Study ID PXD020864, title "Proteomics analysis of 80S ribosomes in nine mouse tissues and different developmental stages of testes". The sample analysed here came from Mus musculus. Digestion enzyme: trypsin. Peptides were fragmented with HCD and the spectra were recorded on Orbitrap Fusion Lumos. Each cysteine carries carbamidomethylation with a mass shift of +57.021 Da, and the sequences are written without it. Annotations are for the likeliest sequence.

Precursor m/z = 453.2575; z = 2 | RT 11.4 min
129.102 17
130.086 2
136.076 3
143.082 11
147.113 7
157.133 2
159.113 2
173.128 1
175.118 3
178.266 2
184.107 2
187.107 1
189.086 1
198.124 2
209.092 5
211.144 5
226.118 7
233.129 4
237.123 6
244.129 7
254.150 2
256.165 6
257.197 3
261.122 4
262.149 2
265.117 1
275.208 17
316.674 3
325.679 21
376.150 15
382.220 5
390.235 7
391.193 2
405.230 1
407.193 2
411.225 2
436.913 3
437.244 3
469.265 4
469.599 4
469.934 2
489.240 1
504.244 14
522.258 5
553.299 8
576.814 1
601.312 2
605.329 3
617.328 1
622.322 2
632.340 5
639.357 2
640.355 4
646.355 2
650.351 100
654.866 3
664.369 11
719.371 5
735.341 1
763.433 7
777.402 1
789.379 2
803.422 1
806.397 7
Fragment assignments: 147.113 (y(1) +K) | 275.208 (y(2) +K) | 390.235 (y(3) +D) | 553.299 (y(4) +Y) | 650.351 (y(5) +P) | 325.679 (y(5)++) | 763.433 (y(6) +I) | 382.220 (y(6)++) | 143.082 (b(2) +AA) | 256.165 (b(3) +I) | 129.102 (y(1)-H2O) | 130.086 (y(1)-NH3) | 257.197 (y(2)-H2O) | 632.340 (y(5)-H2O) | 316.674 (y(5)-H2O++) | 211.144 (internal IP) | 233.129 (internal PY-CO) | 244.129 (internal DK) | 261.122 (internal PY) | 376.150 (internal PYD) | 407.193 (internal YDK) | 504.244 (internal PYDK) | 136.076 (immonium Y)
Candidates:
  AAIPYDKK, probability 0.99
PTMs: none
Chemical formula: C42H68N10O12
Monoisotopic mass: 904.5018 Da
Bond coverage: 6 of 7
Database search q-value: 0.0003
Protein match: CD302 antigen (Cd302, Q9DCG2)
Residues: 152-159
Taxon: Mus musculus
Precursor neutral mass: 904.500 Da
Probable co-eluting peptide: VSNTLESR, 2+, precursor 453.24. Ions: 175.118 (y(1)) | 187.107 (b(2)) | 262.149 (y(2)) | 391.193 (y(3)) | 605.329 (y(5)) | 719.371 (y(6)) | 806.397 (y(7))